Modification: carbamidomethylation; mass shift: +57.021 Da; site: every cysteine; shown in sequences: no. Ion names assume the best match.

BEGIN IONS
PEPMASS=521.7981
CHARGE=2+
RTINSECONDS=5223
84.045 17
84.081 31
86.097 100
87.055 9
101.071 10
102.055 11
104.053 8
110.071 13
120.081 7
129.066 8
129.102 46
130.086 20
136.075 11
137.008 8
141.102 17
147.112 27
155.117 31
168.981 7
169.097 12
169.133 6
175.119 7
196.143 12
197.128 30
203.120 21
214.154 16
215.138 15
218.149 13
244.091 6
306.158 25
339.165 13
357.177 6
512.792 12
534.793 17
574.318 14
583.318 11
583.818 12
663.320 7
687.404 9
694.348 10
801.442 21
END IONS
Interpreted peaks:
ion	m/z
y1	147.112
y2	218.149
y5	574.318
y6	687.404
y7	801.442
b5	583.318
y1-18	129.102
y1-17	130.086
b3-17	339.165
b6-18	694.348
a1	101.071
a2	214.154
prec-18^2	512.792
int NE	244.091
int LNE	357.177
imm(E-18)	84.045
imm(K-17)	84.081
imm(L/I)	86.097
imm(N)	87.055
imm(E)	102.055
Shortlist:
#1 QINLNELAK	99%
Modified residues: none
Precursor mass error: -0.2 ppm
Intensity explained: 59%
Bond coverage: 6 of 8
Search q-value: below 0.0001
Measured neutral mass: 1041.582 Da

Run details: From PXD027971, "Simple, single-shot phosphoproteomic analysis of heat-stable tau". Species in the dataset: Macaca mulatta and Rattus norvegicus. Sample details: material: dorsolateral prefrontal cortex; time: 25.3 years of age; age group: aged; extract: heat-stable fraction, total lysate (unenriched). The digest was prepared with trypsin. The instrument in this experiment was Q Exactive.